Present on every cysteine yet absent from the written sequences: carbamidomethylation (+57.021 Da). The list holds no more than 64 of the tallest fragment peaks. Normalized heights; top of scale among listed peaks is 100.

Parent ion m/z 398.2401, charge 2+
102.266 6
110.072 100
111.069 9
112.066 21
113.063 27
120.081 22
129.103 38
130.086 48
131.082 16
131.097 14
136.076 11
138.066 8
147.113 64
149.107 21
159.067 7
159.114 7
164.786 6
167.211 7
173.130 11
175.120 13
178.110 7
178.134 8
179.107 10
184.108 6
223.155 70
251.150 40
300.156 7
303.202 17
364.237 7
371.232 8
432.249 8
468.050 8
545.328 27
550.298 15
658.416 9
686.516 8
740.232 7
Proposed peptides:
1. HIIEGVK (98%)
Modifications: none
Molecular formula: C36H62N10O10
Calculated mass: 794.4650 Da
Error: +0.8 ppm
Intensity explained: 63%
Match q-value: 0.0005
Protein's organism: Physcomitrium patens
Measured neutral mass: 794.466 Da
Fragment ions:
- 110.072: immonium H
- 129.103: y1-H2O
- 130.086: y1-NH3
- 147.113: y1
- 223.155: a2
- 251.150: b2
- 300.156: internal IEG
- 303.202: y3
- 364.237: b3
- 432.249: y4
- 545.328: y5
- 550.298: b5
- 658.416: y6

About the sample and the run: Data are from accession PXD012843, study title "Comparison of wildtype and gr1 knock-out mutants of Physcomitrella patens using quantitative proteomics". The specimen is from Physcomitrium patens. Conditions of this sample: material: protonema; treatment: low light; mixed genotypes: wild type background (plastid roGFP2 sensor line) and gr1 knockout. Enzymatic digestion was performed using trypsin. Precursors were fragmented using HCD; instrument: Q Exactive.